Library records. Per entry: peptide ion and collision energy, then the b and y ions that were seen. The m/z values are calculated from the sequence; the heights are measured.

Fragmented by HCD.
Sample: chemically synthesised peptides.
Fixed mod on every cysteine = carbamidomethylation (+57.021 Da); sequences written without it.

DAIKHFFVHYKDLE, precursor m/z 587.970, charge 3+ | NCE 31
148.0604   93 (y1)
187.0713   49 (b2)
261.1445   18 (y2)
300.1554   9 (b3)
356.6925   10 (b6++)
402.6980   80 (y6++)
430.2267   33 (b7++)
452.2322   22 (y7++)
504.2664   37 (y4)
525.7664   13 (y8++)
548.2903   58 (b9++)
565.3093   18 (b5)
599.3006   29 (y9++)
629.8220   21 (b10++)
667.3297   79 (y5)
667.8300   100 (y10++)
693.8695   30 (b11++)
712.3777   25 (b6)
731.8775   39 (y11++)
751.3830   50 (b12++)
788.4196   18 (y12++)
804.3887   90 (y6)
807.9250   17 (b13++)
859.4461   35 (b7)
903.4570   25 (y7)
1050.5255   20 (y8)
1197.5939   18 (y9)

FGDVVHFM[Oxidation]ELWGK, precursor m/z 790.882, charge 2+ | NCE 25
147.1128   33 (y1)
204.1343   67 (y2)
320.1241   50 (b3)
390.2136   50 (y3)
419.1925   50 (b4)
503.2976   17 (y4)
518.2609   33 (b5)
532.2551   33 (y8++)
631.3235   33 (y10++)
655.3198   50 (b6)
688.8370   17 (y11++)
717.8292   17 (b12++)
926.4440   50 (y7)
1063.5029   100 (y8)
1078.4662   17 (b9)
1162.5714   33 (y9)
1191.5503   100 (b10)
1377.6296   33 (b11)

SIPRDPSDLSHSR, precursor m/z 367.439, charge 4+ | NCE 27
175.1190   11 (y1)
200.1086   22 (y3++)
201.1234   22 (b2)
243.6246   23 (y4++)
262.1510   19 (y2)
300.1666   18 (y5++)
399.2099   35 (y3)
401.1961   4 (y7++)
422.8777   100 (y11+++)
449.7225   10 (y8++)
486.2419   65 (y4)
599.3260   15 (y5)
714.3529   8 (y6)
801.3849   7 (y7)
868.4159   4 (b8)

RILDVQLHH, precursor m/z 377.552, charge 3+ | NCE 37
156.0768   55 (y1)
270.1924   22 (b2)
293.1357   9 (y2)
383.2765   20 (b3)
406.2197   4 (y3)
498.3035   100 (b4)
534.2783   1 (y4)
597.3719   5 (b5)
725.4304   1 (b6)

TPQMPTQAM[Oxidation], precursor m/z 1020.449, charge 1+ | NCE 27
166.0532   1 (y1)
199.1077   2 (b2)
237.0903   1 (y2)
327.1663   17 (b3)
365.1489   5 (y3)
458.2068   22 (b4)
466.1966   2 (y4)
555.2595   3 (b5)
563.2494   100 (y5)
656.3073   6 (b6)
694.2899   20 (y6)
784.3658   11 (b7)
822.3484   4 (y7)
855.4029   18 (b8)
919.4012   6 (y8)

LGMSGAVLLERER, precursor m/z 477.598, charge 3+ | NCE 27
171.1128   6 (b2)
175.1190   2 (y1)
457.7745   2 (y7++)
460.2627   2 (y3)
493.2931   2 (y8++)
521.8038   15 (y9++)
565.3198   47 (y10++)
630.8401   36 (y11++)
659.3508   100 (y12++)

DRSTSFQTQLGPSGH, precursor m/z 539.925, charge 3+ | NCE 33
156.0768   86 (y1)
199.0951   5 (y4++)
213.0982   21 (y2)
227.6059   3 (y5++)
272.1353   3 (b2)
284.1479   1 (y6++)
300.1302   10 (y3)
347.6614   2 (b6++)
359.1674   3 (b3)
397.1830   39 (y4)
398.7010   2 (y8++)
411.6907   7 (b7++)
454.2045   100 (y5)
460.2150   6 (b4)
462.2145   18 (b8++)
547.2471   39 (b5)
567.2885   43 (y6)
582.7858   4 (b10++)
694.3155   43 (b6)
703.3389   2 (b13++)
796.3948   10 (y8)
822.3741   28 (b7)
923.4218   6 (b8)
1051.4803   9 (b9)

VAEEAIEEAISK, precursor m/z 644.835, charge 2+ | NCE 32
147.1128   8 (y1)
171.1128   100 (b2)
234.1448   40 (y2)
300.1554   33 (b3)
347.2289   20 (y3)
395.2213   6 (y7++)
418.2660   31 (y4)
429.1980   12 (b4)
500.2351   14 (b5)
547.3086   33 (y5)
595.3010   1 (y11++)
613.3192   4 (b6)
676.3512   92 (y6)
742.3618   2 (b7)
789.4352   70 (y7)
860.4724   74 (y8)
871.4044   1 (b8)
942.4415   1 (b9)
989.5150   50 (y9)
1118.5576   50 (y10)
1189.5947   29 (y11)